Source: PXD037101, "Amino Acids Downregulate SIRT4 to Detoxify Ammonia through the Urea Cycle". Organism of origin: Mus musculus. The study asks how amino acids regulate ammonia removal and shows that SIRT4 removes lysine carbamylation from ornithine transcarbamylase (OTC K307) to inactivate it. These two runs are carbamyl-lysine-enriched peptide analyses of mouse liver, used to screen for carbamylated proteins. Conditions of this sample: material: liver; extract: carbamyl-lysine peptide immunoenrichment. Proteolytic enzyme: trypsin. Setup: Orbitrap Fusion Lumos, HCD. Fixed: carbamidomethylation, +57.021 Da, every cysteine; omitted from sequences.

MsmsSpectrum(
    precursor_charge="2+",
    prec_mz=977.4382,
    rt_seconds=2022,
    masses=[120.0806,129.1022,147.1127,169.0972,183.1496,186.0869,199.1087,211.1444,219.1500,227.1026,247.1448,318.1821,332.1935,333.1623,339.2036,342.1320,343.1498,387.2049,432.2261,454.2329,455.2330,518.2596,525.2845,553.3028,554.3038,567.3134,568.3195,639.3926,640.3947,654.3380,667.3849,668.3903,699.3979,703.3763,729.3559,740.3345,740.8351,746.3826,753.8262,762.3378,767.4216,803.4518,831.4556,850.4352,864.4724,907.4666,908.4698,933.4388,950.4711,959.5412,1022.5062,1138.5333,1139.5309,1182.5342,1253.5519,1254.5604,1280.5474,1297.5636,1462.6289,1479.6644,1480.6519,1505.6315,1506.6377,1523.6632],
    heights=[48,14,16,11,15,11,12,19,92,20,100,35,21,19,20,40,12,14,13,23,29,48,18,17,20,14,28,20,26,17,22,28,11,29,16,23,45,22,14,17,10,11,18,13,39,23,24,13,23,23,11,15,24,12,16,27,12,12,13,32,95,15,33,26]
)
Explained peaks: none made
Sequence: unassigned